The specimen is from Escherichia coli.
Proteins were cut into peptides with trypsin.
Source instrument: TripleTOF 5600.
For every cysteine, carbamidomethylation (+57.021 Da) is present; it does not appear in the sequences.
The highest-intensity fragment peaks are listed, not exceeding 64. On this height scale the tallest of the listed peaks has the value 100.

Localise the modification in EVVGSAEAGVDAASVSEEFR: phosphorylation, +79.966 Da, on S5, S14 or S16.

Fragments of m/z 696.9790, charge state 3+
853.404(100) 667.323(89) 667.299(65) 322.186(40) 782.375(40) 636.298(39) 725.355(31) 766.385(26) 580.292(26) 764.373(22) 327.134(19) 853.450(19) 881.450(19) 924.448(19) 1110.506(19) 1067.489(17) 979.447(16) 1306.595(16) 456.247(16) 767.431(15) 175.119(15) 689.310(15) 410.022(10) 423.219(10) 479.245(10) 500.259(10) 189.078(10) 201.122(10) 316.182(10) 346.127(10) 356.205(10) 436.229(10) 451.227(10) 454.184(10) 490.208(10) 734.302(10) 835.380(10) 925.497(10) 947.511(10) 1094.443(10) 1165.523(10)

S5 carries the modification: EVVGS[+79.9663]AEAGVDAASVSEEFR. A fit to y7 at 853.404, y8 at 924.448 and y10 at 1110.506 is obtained with S5 and not with S14. The assignment to S5 agrees with y5 at 667.299, y6 at 766.385 and y7 at 853.404, while the assignment to S16 does not.

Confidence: almost certain, 99%
Ions assigned: y1 at 175.119, y2 at 322.186, y3 at 451.227, y5 at 667.299, y6 at 766.385, y7 at 853.404, y8 at 924.448, y10 at 1110.506, b11 at 1094.443, y7-H2O at 835.380, b8-H3PO4 at 725.355, b9-H3PO4 at 782.375, b10-H3PO4 at 881.450, b12-H3PO4 at 1067.489, a2 at 201.122, int(SEE) at 346.127